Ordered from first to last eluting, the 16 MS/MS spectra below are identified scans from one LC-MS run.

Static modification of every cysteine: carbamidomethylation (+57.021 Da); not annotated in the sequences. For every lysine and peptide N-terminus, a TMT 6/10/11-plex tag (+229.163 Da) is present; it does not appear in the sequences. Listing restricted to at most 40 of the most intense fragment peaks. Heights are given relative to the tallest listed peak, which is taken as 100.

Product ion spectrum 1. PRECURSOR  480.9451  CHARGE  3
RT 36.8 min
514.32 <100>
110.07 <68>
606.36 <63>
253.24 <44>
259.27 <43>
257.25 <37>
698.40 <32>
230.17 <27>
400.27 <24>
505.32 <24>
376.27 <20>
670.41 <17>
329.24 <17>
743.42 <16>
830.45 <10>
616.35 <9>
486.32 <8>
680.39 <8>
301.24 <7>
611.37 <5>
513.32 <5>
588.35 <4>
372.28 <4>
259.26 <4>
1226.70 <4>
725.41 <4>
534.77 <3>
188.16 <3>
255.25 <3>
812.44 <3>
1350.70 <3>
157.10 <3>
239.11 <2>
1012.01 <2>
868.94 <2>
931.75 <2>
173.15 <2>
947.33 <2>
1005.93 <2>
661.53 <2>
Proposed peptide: VANPSHTEK [near certain]
Molecular formula: C57[13C]8H107N15[15N]2O19
Cleavages seen: 8 of 8
Peaks accounted for: 376.27 is y1+ | 505.32 is y2+ | 606.36 is y3+ | 743.42 is y4+ | 830.45 is y5+ | 329.24 is b1+ | 400.27 is b2+ | 514.32 is b3+ | 611.37 is b4+ | 698.40 is b5+ | 588.35 is y3-H2O+ | 725.41 is y4-H2O+ | 812.44 is y5-H2O+ | 680.39 is b5-H2O+ | 301.24 is a1+ | 372.28 is a2+ | 486.32 is a3+ | 670.41 is a5+ | 239.11 is int HT | 110.07 is imm(H) | 230.17 is intact tag

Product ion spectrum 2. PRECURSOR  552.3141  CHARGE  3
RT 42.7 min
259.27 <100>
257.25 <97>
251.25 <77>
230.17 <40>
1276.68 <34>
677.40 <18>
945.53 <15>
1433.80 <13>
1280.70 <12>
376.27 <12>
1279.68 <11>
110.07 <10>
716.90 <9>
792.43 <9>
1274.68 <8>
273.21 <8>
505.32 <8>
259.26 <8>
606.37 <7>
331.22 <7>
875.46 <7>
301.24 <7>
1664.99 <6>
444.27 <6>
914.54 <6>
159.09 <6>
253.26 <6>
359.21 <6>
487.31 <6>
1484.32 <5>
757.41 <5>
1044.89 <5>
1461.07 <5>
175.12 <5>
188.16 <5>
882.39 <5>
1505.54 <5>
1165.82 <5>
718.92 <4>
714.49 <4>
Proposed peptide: EKM(+15.99)DATEK [very likely]
Molecular formula: C62[13C]12H126N13[15N]3O23S
Cleavages seen: 6 of 7
Peaks accounted for: 376.27 is y1+ | 505.32 is y2+ | 606.37 is y3+ | 677.40 is y4+ | 792.43 is y5+ | 359.21 is b1+ | 487.31 is y2-H2O+ | 875.46 is y6-CH4SO+ | 914.54 is b4-CH4SO+ | 331.22 is a1+ | 230.17 is intact tag

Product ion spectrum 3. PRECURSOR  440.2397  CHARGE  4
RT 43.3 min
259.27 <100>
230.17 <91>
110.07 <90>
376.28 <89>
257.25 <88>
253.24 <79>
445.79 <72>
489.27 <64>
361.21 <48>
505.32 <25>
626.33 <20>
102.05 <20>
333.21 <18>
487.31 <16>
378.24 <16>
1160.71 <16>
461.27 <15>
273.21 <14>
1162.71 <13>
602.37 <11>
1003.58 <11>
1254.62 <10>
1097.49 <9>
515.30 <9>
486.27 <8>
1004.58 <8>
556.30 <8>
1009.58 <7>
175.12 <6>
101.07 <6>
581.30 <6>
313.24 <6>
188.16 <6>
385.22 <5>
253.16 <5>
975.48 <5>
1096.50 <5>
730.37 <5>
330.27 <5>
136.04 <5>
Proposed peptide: MQHLRDENEK [near certain]
Molecular formula: C68[13C]8H126N20[15N]2O23S
Cleavages seen: 5 of 9
Peaks accounted for: 376.28 is y1+ | 505.32 is y2+ | 253.16 is y2++ | 361.21 is b1+ | 489.27 is b2+ | 626.33 is b3+ | 487.31 is y2-H2O+ | 333.21 is a1+ | 461.27 is a2+ | 385.22 is int LRD | 101.07 is imm(Q) | 102.05 is imm(E) | 110.07 is imm(H) | 230.17 is intact tag

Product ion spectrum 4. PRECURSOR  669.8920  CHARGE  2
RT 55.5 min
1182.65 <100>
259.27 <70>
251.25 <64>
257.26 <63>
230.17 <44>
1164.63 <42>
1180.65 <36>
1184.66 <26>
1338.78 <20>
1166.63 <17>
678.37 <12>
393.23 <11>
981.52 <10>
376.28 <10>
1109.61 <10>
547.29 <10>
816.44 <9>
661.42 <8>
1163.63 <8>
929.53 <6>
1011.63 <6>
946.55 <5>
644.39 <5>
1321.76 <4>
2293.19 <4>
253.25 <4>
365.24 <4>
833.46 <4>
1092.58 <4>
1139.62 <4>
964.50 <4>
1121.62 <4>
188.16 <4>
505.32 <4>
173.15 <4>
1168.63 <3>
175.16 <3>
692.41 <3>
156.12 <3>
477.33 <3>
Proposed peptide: YLGDREK [very likely]
Molecular formula: C54[13C]8H101N13[15N]2O17
Cleavages seen: 5 of 6
Peaks accounted for: 376.28 is y1+ | 505.32 is y2+ | 661.42 is y3+ | 833.46 is y5+ | 946.55 is y6+ | 393.23 is b1+ | 678.37 is b4+ | 644.39 is y3-NH3+ | 929.53 is y6-NH3+ | 365.24 is a1+ | 1338.78 is parent+ | 230.17 is intact tag

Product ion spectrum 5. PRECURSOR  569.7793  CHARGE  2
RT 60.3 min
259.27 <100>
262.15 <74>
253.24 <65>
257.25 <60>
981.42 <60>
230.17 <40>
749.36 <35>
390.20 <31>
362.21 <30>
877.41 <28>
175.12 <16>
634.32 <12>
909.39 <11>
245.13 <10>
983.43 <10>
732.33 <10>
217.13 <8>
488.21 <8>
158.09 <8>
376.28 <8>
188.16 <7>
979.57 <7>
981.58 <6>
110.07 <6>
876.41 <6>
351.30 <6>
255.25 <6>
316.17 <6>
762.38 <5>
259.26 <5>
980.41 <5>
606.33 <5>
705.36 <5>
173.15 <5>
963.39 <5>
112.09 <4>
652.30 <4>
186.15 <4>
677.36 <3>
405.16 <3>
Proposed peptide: CPFAGDSR [near certain]
Molecular formula: C45[13C]4H76N13[15N]O15S
Cleavages seen: 7 of 7
Peaks accounted for: 175.12 is y1+ | 262.15 is y2+ | 652.30 is y6+ | 749.36 is y7+ | 390.20 is b1+ | 634.32 is b3+ | 705.36 is b4+ | 762.38 is b5+ | 877.41 is b6+ | 158.09 is y1-NH3+ | 245.13 is y2-NH3+ | 488.21 is y5-NH3+ | 732.33 is y7-NH3+ | 362.21 is a1+ | 606.33 is a3+ | 677.36 is a4+ | 316.17 is int PFA | 112.09 is imm(R-NH3) | 230.17 is intact tag

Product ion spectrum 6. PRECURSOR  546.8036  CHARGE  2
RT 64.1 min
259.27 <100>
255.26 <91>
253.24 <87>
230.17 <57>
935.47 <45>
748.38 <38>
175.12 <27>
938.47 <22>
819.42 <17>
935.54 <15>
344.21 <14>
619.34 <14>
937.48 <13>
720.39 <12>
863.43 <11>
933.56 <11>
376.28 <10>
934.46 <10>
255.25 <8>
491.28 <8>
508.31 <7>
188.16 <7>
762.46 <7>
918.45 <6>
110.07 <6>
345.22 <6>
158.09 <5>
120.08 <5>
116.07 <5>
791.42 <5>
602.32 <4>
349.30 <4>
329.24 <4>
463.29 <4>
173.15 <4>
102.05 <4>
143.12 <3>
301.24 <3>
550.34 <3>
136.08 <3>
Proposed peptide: NFQEAVR [near certain]
Molecular formula: C45[13C]4H78N13[15N]O14
Cleavages seen: 6 of 6
Peaks accounted for: 175.12 is y1+ | 345.22 is y3+ | 602.32 is y5+ | 344.21 is b1+ | 491.28 is b2+ | 619.34 is b3+ | 748.38 is b4+ | 819.42 is b5+ | 158.09 is y1-NH3+ | 463.29 is a2+ | 720.39 is a4+ | 791.42 is a5+ | 102.05 is imm(E) | 120.08 is imm(F) | 230.17 is intact tag

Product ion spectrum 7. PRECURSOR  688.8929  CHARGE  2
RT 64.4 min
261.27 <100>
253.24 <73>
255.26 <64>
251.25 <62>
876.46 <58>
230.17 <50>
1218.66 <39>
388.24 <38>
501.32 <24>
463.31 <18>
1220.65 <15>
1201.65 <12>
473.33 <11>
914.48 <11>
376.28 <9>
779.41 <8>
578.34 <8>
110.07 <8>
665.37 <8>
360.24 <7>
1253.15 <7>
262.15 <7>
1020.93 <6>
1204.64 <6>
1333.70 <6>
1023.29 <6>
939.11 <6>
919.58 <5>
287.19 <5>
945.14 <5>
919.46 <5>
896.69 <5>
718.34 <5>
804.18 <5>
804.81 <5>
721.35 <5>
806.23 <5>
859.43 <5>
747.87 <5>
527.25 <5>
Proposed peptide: GTLPNSDSK [near certain]
Molecular formula: C53[13C]8H103N13[15N]2O20
Cleavages seen: 8 of 8
Peaks accounted for: 376.28 is y1+ | 463.31 is y2+ | 578.34 is y3+ | 665.37 is y4+ | 779.41 is y5+ | 876.46 is y6+ | 287.19 is b1+ | 388.24 is b2+ | 501.32 is b3+ | 914.48 is b7+ | 859.43 is y6-NH3+ | 360.24 is a2+ | 473.33 is a3+ | 230.17 is intact tag

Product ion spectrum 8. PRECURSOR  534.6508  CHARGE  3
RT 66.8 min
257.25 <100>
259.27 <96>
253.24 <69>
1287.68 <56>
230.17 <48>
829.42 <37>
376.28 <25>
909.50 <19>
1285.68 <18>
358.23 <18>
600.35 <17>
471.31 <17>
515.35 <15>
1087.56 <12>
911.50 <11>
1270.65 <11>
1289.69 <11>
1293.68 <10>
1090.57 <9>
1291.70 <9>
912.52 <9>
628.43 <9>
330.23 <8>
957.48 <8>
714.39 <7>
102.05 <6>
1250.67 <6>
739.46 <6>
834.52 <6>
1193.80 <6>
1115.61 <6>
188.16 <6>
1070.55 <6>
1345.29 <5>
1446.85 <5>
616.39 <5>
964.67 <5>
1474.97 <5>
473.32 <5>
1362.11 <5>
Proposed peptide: QLENDQLRK [near certain]
Molecular formula: C63[13C]8H122N18[15N]2O21
Cleavages seen: 8 of 8
Peaks accounted for: 376.28 is y1+ | 358.23 is b1+ | 471.31 is b2+ | 600.35 is b3+ | 714.39 is b4+ | 829.42 is b5+ | 957.48 is b6+ | 1070.55 is b7+ | 515.35 is y2-NH3+ | 628.43 is y3-NH3+ | 330.23 is a1+ | 102.05 is imm(E) | 230.17 is intact tag

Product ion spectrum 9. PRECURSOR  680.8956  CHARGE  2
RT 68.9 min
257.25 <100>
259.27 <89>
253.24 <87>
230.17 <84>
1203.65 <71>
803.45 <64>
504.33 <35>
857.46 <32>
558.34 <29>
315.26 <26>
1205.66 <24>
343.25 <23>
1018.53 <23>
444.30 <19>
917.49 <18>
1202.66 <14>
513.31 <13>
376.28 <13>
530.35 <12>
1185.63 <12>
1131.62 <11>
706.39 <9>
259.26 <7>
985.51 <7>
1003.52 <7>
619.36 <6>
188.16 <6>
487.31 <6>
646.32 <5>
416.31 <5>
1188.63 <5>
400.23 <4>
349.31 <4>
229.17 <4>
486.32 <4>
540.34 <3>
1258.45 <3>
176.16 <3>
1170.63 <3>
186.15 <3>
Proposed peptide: LTNPSDQK [near certain]
Molecular formula: C53[13C]8H103N13[15N]2O19
Cleavages seen: 7 of 7
Peaks accounted for: 376.28 is y1+ | 504.33 is y2+ | 619.36 is y3+ | 706.39 is y4+ | 803.45 is y5+ | 917.49 is y6+ | 1018.53 is y7+ | 343.25 is b1+ | 444.30 is b2+ | 558.34 is b3+ | 857.46 is b6+ | 985.51 is b7+ | 486.32 is y2-H2O+ | 487.31 is y2-NH3+ | 540.34 is b3-H2O+ | 315.26 is a1+ | 416.31 is a2+ | 530.35 is a3+ | 230.17 is intact tag

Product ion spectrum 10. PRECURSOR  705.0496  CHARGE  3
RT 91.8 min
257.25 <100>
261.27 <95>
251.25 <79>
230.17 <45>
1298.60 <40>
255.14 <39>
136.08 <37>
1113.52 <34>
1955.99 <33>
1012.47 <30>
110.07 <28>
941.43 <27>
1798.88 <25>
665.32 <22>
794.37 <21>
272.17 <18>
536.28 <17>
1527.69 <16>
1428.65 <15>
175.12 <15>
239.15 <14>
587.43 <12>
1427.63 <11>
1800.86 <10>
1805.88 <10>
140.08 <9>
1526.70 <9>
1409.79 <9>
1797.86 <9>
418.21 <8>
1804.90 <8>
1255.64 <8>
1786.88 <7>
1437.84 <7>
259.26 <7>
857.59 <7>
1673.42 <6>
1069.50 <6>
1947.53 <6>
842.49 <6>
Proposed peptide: KVEGQTAFEETYPR [near certain]
Molecular formula: C89[13C]8H151N21[15N]2O29
Cleavages seen: 10 of 13
Peaks accounted for: 175.12 is y1+ | 272.17 is y2+ | 536.28 is y4+ | 665.32 is y5+ | 794.37 is y6+ | 941.43 is y7+ | 1012.47 is y8+ | 1113.52 is y9+ | 1298.60 is y11+ | 1526.70 is y13+ | 587.43 is b1+ | 255.14 is y2-NH3+ | 418.21 is y3-NH3+ | 136.08 is imm(Y) | 230.17 is intact tag

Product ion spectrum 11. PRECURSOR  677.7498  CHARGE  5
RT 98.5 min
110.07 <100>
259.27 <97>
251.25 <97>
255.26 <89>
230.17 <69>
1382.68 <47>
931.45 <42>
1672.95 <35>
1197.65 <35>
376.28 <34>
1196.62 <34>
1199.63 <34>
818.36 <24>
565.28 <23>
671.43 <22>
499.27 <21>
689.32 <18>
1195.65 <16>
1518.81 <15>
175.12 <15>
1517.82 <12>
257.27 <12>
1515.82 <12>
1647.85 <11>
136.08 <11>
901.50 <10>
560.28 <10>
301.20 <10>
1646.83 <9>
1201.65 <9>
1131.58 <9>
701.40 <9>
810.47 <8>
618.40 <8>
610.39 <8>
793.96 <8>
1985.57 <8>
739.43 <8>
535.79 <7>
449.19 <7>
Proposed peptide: LRQEAENNM(+15.99)DHESALIKLEEEQQR [very likely]
Molecular formula: C135[13C]8H236N40[15N]2O50S
Cleavages seen: 9 of 23
Peaks accounted for: 175.12 is y1+ | 560.28 is y4+ | 689.32 is y5+ | 818.36 is y6+ | 931.45 is y7+ | 701.40 is y9++ | 1672.95 is y12+ | 901.50 is y13++ | 535.79 is b7++ | 610.39 is b3-NH3+ | 739.43 is b4-NH3+ | 810.47 is b5-NH3+ | 1382.68 is b10-CH4SO+ | 110.07 is imm(H) | 230.17 is intact tag

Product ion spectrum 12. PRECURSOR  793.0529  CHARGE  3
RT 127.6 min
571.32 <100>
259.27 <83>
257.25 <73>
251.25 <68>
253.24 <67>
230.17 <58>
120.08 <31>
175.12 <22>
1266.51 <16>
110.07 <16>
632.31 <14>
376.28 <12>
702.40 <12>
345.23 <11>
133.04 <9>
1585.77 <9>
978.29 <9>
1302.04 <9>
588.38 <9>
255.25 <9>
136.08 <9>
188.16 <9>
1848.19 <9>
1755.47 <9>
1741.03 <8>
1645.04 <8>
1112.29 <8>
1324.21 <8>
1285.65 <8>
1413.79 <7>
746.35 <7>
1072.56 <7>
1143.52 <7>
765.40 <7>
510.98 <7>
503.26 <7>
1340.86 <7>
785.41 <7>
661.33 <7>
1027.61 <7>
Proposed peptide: QSGISPAQIGDICCGTVGDGR [very likely]
Molecular formula: C93[13C]4H162N29[15N]O35S2
Cleavages seen: 5 of 20
Peaks accounted for: 175.12 is y1+ | 503.26 is y5+ | 661.33 is y7+ | 1266.51 is y12+ | 702.40 is b5+ | 133.04 is imm(C(cam)) | 230.17 is intact tag

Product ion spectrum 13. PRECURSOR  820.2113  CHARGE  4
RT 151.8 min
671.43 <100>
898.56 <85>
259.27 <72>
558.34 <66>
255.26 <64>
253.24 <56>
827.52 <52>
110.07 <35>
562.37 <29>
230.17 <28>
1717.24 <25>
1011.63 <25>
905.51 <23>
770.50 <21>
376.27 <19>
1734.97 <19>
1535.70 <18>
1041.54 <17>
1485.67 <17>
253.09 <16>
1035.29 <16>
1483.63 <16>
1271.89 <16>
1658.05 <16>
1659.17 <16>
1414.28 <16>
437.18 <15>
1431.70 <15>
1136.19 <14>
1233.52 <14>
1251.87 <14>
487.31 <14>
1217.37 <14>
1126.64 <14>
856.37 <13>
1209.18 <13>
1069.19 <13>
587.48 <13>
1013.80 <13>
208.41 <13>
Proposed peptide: VSAAIVGALPSHDPDEINKDIDSVK [very likely]
Molecular formula: C136[13C]12H244N33[15N]3O46
Cleavages seen: 10 of 24
Peaks accounted for: 376.27 is y1+ | 562.37 is y3+ | 905.51 is y6+ | 487.31 is b3+ | 558.34 is b4+ | 671.43 is b5+ | 770.50 is b6+ | 827.52 is b7+ | 898.56 is b8+ | 1011.63 is b9+ | 253.09 is int HD | 437.18 is int PSHD | 110.07 is imm(H) | 230.17 is intact tag

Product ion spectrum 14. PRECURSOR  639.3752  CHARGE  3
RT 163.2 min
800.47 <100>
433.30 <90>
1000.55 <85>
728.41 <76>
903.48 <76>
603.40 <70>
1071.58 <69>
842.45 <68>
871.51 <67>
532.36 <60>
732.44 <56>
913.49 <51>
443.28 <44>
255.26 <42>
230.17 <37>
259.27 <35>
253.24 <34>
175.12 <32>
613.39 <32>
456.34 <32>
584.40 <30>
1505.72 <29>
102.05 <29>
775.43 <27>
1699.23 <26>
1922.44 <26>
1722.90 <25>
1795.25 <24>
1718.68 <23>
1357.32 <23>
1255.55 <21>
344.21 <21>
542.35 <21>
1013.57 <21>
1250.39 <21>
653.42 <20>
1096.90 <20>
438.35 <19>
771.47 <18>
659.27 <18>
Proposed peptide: LIGASEAEAIEAVGK [near certain]
Molecular formula: C79[13C]8H148N18[15N]2O27
Cleavages seen: 10 of 14
Peaks accounted for: 433.30 is y2+ | 532.36 is y3+ | 603.40 is y4+ | 732.44 is y5+ | 456.34 is b2+ | 584.40 is b4+ | 800.47 is b6+ | 871.51 is b7+ | 1000.55 is b8+ | 1071.58 is b9+ | 653.42 is b5-H2O+ | 102.05 is imm(E) | 230.17 is intact tag

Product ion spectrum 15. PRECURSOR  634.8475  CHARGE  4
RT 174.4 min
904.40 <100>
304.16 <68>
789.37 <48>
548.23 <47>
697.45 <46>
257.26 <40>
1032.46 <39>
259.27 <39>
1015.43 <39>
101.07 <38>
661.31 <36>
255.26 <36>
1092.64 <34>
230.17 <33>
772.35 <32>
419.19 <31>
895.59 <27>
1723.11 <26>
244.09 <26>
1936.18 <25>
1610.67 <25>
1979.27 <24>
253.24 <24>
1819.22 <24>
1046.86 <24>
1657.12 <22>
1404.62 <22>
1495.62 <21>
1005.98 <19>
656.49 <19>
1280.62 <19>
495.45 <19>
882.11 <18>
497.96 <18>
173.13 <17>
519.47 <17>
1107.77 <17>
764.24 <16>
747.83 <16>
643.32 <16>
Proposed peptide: AKFDATLVSLQDQLEDER [very likely]
Molecular formula: C105[13C]8H184N26[15N]2O37
Cleavages seen: 8 of 17
Peaks accounted for: 304.16 is y2+ | 419.19 is y3+ | 548.23 is y4+ | 661.31 is y5+ | 789.37 is y6+ | 904.40 is y7+ | 1032.46 is y8+ | 1092.64 is b6+ | 772.35 is y6-NH3+ | 1015.43 is y8-NH3+ | 244.09 is int QD | 101.07 is imm(Q) | 230.17 is intact tag

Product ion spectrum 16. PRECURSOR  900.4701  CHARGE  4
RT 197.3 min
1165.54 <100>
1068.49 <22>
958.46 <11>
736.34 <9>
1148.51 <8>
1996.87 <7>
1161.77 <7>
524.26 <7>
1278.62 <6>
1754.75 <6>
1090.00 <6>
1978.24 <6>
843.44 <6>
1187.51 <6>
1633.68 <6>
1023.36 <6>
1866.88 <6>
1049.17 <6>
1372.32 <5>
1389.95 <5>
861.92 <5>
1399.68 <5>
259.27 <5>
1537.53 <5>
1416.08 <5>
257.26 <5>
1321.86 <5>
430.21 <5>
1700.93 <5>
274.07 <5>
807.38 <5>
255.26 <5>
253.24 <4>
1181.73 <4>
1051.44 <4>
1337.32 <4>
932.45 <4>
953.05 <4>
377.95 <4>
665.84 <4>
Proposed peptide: AEQGIDDVKHEDLDALIIPGGFAPDYWR [very likely]
Molecular formula: C158[13C]8H250N38[15N]2O49
Cleavages seen: 8 of 27
Peaks accounted for: 524.26 is y3+ | 736.34 is y5+ | 807.38 is y6+ | 1068.49 is y9+ | 1165.54 is y10+ | 1278.62 is y11+ | 843.44 is b6+ | 958.46 is b7+ | 1148.51 is y10-NH3+ | 430.21 is int PGGFA

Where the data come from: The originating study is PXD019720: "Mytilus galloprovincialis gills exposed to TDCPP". Sample from Mytilus galloprovincialis. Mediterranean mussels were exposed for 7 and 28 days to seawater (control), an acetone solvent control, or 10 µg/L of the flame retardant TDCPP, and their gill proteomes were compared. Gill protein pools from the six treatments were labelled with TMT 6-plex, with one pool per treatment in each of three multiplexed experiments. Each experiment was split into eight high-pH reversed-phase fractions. The sample: run type: fraction series; material: gills; mixed conditions: control, solvent control (acetone) and TDCPP 10 µg/L at 7 and 28 days; extract: high pH reversed-phase peptide fraction; fraction: fraction 4. Peptides were generated by digestion with trypsin. Instrument = LTQ Orbitrap Elite.